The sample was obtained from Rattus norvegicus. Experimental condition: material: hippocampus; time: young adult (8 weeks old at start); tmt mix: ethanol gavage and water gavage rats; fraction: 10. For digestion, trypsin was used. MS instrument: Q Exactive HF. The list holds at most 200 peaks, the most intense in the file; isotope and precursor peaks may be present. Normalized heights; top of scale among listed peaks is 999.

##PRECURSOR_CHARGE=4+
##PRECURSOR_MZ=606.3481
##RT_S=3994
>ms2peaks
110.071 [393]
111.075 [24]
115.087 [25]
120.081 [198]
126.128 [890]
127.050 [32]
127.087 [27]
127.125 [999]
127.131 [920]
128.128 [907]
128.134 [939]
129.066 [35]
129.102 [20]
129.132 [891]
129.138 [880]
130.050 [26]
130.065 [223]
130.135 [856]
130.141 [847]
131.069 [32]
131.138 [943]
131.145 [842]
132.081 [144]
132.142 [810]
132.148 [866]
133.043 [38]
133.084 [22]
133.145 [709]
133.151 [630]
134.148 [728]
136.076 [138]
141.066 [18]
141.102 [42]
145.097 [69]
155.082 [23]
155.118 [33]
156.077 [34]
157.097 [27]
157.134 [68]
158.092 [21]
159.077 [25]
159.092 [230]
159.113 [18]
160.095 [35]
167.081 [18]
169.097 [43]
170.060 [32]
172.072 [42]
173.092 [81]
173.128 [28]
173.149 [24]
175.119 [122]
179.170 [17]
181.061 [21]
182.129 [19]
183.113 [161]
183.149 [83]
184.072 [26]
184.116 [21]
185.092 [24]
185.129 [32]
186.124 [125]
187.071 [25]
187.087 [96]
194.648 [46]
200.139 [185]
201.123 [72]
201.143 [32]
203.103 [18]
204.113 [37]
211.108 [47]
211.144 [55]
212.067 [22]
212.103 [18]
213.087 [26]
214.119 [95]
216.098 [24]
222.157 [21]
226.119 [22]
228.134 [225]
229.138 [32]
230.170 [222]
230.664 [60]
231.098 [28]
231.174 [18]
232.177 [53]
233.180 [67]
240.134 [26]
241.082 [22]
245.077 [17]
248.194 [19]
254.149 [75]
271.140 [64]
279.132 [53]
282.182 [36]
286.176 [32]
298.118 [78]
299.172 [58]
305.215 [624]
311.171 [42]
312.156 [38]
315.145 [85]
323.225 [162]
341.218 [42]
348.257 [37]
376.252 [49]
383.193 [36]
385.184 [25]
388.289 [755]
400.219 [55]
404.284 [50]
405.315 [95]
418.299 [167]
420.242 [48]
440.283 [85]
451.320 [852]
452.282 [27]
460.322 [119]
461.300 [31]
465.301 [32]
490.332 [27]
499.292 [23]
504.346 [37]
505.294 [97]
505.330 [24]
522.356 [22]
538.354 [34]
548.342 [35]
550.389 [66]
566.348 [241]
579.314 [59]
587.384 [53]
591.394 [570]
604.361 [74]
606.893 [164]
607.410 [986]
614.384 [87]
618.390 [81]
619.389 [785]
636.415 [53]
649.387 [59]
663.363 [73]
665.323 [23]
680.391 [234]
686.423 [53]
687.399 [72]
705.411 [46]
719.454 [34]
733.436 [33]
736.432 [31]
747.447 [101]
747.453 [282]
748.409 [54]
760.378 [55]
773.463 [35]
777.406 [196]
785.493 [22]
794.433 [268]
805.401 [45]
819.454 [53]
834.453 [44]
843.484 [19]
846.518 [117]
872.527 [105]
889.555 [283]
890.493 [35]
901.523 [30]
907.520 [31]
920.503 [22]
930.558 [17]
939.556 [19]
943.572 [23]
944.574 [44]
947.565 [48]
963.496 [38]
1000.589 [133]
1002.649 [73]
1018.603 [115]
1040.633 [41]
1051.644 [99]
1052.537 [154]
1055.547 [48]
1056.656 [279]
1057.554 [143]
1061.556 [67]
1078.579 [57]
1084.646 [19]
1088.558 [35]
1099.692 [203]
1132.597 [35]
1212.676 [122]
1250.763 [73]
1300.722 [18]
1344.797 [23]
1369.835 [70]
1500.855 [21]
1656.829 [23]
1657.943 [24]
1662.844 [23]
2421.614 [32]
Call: K[TMTpro]WQVTAINVGNINNDK[TMTpro] [0.98]
Modified residues: a TMTpro tag on K1 and a TMTpro tag on K16 | Elemental formula: C95[13C]14H178N26[15N]4O31 | Theoretical neutral mass: 2421.3625 Da | Precursor mass error: +0.3 ppm | Bond coverage: 11 of 15 | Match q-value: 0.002 | Organism: Rattus norvegicus
Annotation:
  126.13 tag reporter
  127.13 tag reporter
  127.13 tag reporter
  128.13 tag reporter
  128.13 tag reporter
  129.13 tag reporter
  129.14 tag reporter
  130.14 tag reporter
  130.14 tag reporter
  131.14 tag reporter
  131.15 tag reporter
  132.14 tag reporter
  132.15 tag reporter
  133.15 tag reporter
  133.15 tag reporter
  134.15 tag reporter
  159.09 W immonium
  160.10 W immonium M+1
  271.14 int(NVG)
  286.18 int(TAI)
  299.17 int(AIN)
  305.22 whole tag
  385.18 int(NVGN)
  400.22 int(QVTA)
  405.32 a1
  451.32 y1
  548.34 y2-H2O
  566.35 y2
  591.39 a2
  619.39 b2
  663.36 y3-NH3
  680.39 y3
  719.45 a3
  747.45 b3
  777.41 y4-NH3
  794.43 y4
  846.52 b4
  890.49 y5-NH3
  907.52 y5
  920.50 b14-NH3++
  947.57 b5
  1000.59 b6-H2O
  1018.60 b6
  1061.56 y7-NH3
  1078.58 y7
  1344.80 b9